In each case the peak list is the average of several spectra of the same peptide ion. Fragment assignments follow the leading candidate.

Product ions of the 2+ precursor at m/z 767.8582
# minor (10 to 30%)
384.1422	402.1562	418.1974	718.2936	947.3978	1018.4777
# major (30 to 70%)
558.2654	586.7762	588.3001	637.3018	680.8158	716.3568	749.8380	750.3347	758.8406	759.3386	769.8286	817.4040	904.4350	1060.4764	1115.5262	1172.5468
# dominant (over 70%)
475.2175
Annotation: 475.2175 = y5 | 637.3018 = y13 2+ | 588.3001 = y6 | 759.3386 = precursor-NH3 2+ | 586.7762 = y12 2+ | 680.8158 = y14 2+ | 1115.5262 = y11 | 558.2654 = y11 2+ | 817.4040 = y8 | 758.8406 = precursor-H2O 2+ | 716.3568 = y7 | 1172.5468 = y12 | 904.4350 = y9 | 1060.4764 = b11 | 718.2936 = b8 | 402.1562 = b5-H2O | 947.3978 = b10 | 1018.4777 = y10 | 418.1974 = y4
Proposed peptide: SSSTGPNSTQIGGDAR
Probability: 0.99
Other possibilities: none close
Bond coverage: 11 of 15
Stretches of unproven order: G13-R16

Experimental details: Sample organism: Zea mays. Precursors were fragmented using CID.